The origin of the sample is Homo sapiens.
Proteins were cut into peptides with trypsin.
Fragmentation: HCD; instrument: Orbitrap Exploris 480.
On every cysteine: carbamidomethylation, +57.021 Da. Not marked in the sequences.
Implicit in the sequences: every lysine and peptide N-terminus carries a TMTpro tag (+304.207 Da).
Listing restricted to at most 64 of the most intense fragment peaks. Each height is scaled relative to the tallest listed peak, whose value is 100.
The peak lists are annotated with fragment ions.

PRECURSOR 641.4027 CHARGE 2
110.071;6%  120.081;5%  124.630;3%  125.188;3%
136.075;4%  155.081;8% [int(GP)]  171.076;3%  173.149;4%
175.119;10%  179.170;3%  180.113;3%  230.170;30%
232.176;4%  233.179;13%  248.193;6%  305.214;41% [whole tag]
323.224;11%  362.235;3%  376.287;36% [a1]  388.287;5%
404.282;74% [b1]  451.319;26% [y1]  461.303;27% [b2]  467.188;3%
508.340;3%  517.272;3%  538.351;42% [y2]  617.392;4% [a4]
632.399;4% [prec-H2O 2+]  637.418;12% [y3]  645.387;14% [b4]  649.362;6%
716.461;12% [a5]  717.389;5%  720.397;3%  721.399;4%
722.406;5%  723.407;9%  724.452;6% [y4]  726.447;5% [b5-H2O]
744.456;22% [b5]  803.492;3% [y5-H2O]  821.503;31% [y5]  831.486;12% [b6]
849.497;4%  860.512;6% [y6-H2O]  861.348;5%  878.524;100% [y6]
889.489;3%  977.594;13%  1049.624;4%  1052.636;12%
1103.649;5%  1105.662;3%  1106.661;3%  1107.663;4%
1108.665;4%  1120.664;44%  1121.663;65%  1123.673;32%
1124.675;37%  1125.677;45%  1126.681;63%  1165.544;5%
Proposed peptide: VGPSVSK [99%]
Modifications: only the fixed ones; Monoisotopic mass: 1280.7949 Da; Error: -3.2 ppm; Intensity explained: 49%; Bond coverage: 6 of 6; Taxon: Homo sapiens